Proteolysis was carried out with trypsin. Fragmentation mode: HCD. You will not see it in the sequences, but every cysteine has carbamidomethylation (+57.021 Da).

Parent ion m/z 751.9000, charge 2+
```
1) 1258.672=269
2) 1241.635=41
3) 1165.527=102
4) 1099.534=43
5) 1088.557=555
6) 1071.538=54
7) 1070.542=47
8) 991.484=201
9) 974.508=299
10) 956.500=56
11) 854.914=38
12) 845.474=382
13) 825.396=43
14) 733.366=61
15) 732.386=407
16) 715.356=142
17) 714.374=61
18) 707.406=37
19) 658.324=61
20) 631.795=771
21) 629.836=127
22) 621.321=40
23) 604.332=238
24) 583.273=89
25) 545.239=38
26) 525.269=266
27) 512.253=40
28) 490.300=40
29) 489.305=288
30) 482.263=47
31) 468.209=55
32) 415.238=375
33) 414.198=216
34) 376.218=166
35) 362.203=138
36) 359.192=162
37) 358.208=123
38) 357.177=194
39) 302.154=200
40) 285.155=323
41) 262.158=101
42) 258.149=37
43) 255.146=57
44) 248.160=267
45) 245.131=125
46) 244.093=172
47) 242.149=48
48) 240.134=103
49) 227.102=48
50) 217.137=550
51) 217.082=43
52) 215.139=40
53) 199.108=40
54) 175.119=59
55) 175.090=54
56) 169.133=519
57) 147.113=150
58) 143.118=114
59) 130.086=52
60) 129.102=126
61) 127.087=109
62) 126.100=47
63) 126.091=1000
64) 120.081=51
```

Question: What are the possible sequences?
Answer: IMK(ac)NEIQDLQTK
Conf.: 99%
Lower-ranked matches: none in contention

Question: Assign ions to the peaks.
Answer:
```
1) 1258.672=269 y10
2) 1241.635=41 y10-NH3
3) 1165.527=102 unassigned
4) 1099.534=43 unassigned
5) 1088.557=555 y9
6) 1071.538=54 y9-NH3
7) 1070.542=47 y9-H2O
8) 991.484=201 unassigned
9) 974.508=299 y8
10) 956.500=56 y8-H2O
11) 854.914=38 unassigned
12) 845.474=382 y7
13) 825.396=43 unassigned
14) 733.366=61 unassigned
15) 732.386=407 y6
16) 715.356=142 y6-NH3
17) 714.374=61 y6-H2O
18) 707.406=37 unassigned
19) 658.324=61 b5
20) 631.795=771 unassigned
21) 629.836=127 y10^2
22) 621.321=40 y10-NH3^2
23) 604.332=238 y5
24) 583.273=89 unassigned
25) 545.239=38 MK(ac)NE internal
26) 525.269=266 unassigned
27) 512.253=40 b4-NH3
28) 490.300=40 unassigned
29) 489.305=288 y4
30) 482.263=47 unassigned
31) 468.209=55 unassigned
32) 415.238=375 b3
33) 414.198=216 K(ac)NE internal
34) 376.218=166 y3
35) 362.203=138 unassigned
36) 359.192=162 y3-NH3
37) 358.208=123 y3-H2O
38) 357.177=194 NEI internal
39) 302.154=200 MK(ac) internal
40) 285.155=323 K(ac)N internal
41) 262.158=101 unassigned
42) 258.149=37 unassigned
43) 255.146=57 unassigned
44) 248.160=267 y2
45) 245.131=125 b2
46) 244.093=172 NE internal
47) 242.149=48 IQ internal
48) 240.134=103 unassigned
49) 227.102=48 unassigned
50) 217.137=550 a2
51) 217.082=43 unassigned
52) 215.139=40 unassigned
53) 199.108=40 unassigned
54) 175.119=59 unassigned
55) 175.090=54 unassigned
56) 169.133=519 unassigned
57) 147.113=150 y1
58) 143.118=114 immonium K(ac)
59) 130.086=52 y1-NH3
60) 129.102=126 y1-H2O
61) 127.087=109 unassigned
62) 126.100=47 unassigned
63) 126.091=1000 immonium K(ac)-NH3
64) 120.081=51 unassigned
```

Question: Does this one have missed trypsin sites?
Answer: It has none.